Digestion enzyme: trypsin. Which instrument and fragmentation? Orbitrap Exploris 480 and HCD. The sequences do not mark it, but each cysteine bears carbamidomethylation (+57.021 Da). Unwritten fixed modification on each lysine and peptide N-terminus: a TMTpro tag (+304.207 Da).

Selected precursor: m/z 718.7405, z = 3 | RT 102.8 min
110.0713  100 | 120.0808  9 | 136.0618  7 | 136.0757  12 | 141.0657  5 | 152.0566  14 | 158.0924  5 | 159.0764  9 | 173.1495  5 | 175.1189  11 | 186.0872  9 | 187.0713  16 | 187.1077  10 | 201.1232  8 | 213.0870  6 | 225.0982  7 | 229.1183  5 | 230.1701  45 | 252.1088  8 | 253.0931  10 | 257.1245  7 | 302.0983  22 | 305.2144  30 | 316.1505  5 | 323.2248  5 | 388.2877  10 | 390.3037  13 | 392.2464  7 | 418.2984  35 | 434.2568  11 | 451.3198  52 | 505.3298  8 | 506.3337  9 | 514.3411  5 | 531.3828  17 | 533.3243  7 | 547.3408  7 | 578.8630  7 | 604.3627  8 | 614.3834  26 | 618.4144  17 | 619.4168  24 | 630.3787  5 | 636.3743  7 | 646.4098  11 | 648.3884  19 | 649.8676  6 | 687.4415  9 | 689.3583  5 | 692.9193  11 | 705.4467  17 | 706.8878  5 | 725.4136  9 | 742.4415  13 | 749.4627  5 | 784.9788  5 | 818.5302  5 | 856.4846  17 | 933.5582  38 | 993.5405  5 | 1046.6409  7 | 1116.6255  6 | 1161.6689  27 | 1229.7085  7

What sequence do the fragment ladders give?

Taking the precursor at m/z 718.7405 with its charge of 3+, we get a neutral mass of 2153.200 Da.

y ions read from the C-terminal end; the starting point is water plus a proton (19.018):
y1 451.3198: +432.3020 = K(+304.21)
y2 614.3834: +163.0636 = Y
y3 742.4415: +128.0581 = Q
y4 856.4846: +114.0431 = N
y5 993.5405: +137.0559 = H
What is left from the last y ion to MH+: 1160.67 = unidentified residues

Series: b; read from: N-terminus; start: a proton (1.007):
b1 418.2984: +417.2911 = L/I with the terminal +304.21
b2 531.3828: +113.0844 = L/I
b3 618.4144: +87.0316 = S
b4 705.4467: +87.0323 = S
b5 818.5302: +113.0835 = L/I
b6 933.5582: +115.0280 = D
b7 1046.6409: +113.0827 = L/I
b8 1161.6689: +115.0280 = D

The peptide LLSSLDIDHNQYK is the match, with a theoretical mass of 2153.198 Da. The steps do not tell L from I, so the letters chosen there are not shown by the ladders.

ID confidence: very strong
Fragment matches: 451.32 -> y1, 614.38 -> y2, 742.44 -> y3, 856.48 -> y4, 993.54 -> y5, 418.30 -> b1, 531.38 -> b2, 618.41 -> b3, 705.45 -> b4, 818.53 -> b5, 933.56 -> b6, 1046.64 -> b7, 1161.67 -> b8, 649.87 -> b9++, 706.89 -> b10++, 725.41 -> y3-NH3, 687.44 -> b4-H2O, 390.30 -> a1, 201.12 -> int. LS, 225.10 -> int. DH-CO, 229.12 -> int. LD, 252.11 -> int. HN, 253.09 -> int. DH, 316.15 -> int. SLD, 110.07 -> imm. H, 136.08 -> imm. Y, 305.21 -> tag ion